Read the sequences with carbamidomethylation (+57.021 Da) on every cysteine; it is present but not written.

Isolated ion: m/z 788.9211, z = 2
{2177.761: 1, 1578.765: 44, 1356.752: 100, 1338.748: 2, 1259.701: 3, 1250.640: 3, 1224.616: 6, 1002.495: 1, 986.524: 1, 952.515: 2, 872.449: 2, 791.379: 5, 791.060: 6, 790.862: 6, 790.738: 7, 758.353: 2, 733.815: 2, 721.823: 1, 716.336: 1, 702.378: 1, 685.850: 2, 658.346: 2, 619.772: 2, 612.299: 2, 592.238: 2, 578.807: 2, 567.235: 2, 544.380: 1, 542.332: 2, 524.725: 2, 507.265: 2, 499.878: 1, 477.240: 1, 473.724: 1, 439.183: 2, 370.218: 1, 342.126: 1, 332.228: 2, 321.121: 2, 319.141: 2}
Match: GYPPEDIFNLVGKK
Estimated probability: 0.90
Modifications: none; Theoretical neutral mass: 1575.8297 Da; Mass error: -1.3 ppm; Backbone bonds with an ion: 4 of 13; Source protein: N-acetylneuraminate-9-phosphate synthase (NANS, Q9NR45); Taxon: Homo sapiens
Ions assigned:
ion	m/z
y_12	1356.752
y_11	1259.701
y_12-H2O	1338.748
y_3	332.228
int(PPED)	439.183
y_5	544.380

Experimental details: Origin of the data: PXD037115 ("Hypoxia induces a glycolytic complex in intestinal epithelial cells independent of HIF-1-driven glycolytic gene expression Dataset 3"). The biological source of the sample is Homo sapiens. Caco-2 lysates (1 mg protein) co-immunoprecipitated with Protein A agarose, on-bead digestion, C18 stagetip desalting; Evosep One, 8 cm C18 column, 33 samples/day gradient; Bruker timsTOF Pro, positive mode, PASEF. Recorded for this sample: strain: Caco-2; material: cells. Digested with trypsin. The software merged each recognised isotope cluster into one peak at charge 1.